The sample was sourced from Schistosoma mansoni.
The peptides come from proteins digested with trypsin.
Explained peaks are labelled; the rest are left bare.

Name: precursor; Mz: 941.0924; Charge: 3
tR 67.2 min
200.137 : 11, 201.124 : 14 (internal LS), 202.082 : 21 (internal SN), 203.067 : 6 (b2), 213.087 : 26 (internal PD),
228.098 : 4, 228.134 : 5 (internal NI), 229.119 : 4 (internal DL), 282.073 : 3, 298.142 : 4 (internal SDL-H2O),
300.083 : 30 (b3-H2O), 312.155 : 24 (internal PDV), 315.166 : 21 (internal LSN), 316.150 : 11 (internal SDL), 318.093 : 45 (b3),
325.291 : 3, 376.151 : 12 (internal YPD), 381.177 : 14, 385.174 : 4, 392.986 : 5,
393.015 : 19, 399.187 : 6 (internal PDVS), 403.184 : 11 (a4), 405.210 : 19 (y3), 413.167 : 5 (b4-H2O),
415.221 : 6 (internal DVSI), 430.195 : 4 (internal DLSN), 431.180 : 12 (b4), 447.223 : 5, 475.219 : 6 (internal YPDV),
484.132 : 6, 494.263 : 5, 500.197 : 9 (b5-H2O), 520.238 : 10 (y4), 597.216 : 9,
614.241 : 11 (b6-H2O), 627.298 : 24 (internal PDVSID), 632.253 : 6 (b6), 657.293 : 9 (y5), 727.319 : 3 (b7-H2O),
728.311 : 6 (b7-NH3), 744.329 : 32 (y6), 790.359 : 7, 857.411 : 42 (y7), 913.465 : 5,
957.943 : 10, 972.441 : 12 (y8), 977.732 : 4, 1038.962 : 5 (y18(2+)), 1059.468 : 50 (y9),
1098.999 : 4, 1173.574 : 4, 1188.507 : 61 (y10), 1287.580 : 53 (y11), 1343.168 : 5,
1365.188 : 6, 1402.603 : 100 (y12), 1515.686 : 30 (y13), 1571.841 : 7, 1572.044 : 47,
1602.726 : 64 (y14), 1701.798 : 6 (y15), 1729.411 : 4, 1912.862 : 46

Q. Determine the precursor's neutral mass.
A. M = (m/z − 1.00728) × 3 = 2820.255 Da.

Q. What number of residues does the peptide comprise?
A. The peptide is 25 residues long.

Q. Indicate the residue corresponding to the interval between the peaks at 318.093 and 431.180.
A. The gap equals 113.087 and corresponds to leucine or isoleucine (L/I), which has a residue mass of 113.084.

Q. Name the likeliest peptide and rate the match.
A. DSDLSNIYPDVSIDVESDLSHDTER
Certainty: confident, 99%

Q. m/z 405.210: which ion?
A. The ion at m/z 405.210 is y3, corresponding to the last 3 residues (TER), charge 1+.

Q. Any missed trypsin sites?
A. None present.

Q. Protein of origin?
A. ANK_REP_REGION domain-containing protein (A0A5K4F8D2), residues 1785 to 1809 (other genes whose proteins hold it: 1).

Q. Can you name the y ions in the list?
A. y3, y4, y5, y6, y7, y8, y9, y10, y11, y12, y13, y14, y15 and y18.